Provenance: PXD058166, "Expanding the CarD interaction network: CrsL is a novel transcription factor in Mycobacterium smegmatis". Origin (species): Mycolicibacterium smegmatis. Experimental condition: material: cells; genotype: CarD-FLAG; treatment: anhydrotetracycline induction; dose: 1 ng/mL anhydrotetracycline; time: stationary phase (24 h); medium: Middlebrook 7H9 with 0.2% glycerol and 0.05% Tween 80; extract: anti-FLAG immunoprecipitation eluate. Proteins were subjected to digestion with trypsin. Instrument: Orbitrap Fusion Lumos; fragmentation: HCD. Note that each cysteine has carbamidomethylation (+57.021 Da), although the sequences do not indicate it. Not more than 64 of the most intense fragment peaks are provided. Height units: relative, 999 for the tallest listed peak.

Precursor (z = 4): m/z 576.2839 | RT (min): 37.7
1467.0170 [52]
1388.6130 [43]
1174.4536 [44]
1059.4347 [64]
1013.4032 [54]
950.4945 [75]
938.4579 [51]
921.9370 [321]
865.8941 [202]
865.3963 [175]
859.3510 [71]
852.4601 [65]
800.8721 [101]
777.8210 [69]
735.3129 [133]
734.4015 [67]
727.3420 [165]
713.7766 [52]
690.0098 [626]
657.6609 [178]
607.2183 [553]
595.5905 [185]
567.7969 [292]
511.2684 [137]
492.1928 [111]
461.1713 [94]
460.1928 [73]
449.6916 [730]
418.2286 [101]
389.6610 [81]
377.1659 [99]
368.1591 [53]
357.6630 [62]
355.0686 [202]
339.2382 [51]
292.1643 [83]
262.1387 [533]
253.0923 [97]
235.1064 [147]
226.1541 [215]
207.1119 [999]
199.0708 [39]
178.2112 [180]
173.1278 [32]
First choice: SFPKIEFTDSEAGAKEFPSSK
Probability correct: 90%
Could also be: nothing close
Monoisotopic mass: 2301.1165 Da; Intensity explained: 42%; Bonds covered: 9 of 20; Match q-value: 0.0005; Source protein: Propane 2-monooxygenase, hydroxylase component small subunit (mimC, I7FA35); Location: 11-31; Organism: Mycolicibacterium smegmatis; Neutral mass: 2301.106 Da; Stretches of unproven order: S1-F2, D9-E11, A12-F17, P18-K21
Ion assignments: a2 (207.11), b2 (235.11), internal PKI (339.24), y4 (418.23), y10(2+) (511.27), y18(3+) (657.66), y19(3+) (690.01), y14(2+) (727.34), y15(2+) (800.87), y16(2+) (865.40), y16(2+) iso1 (865.89), y17(2+) (921.94), b8 (950.49)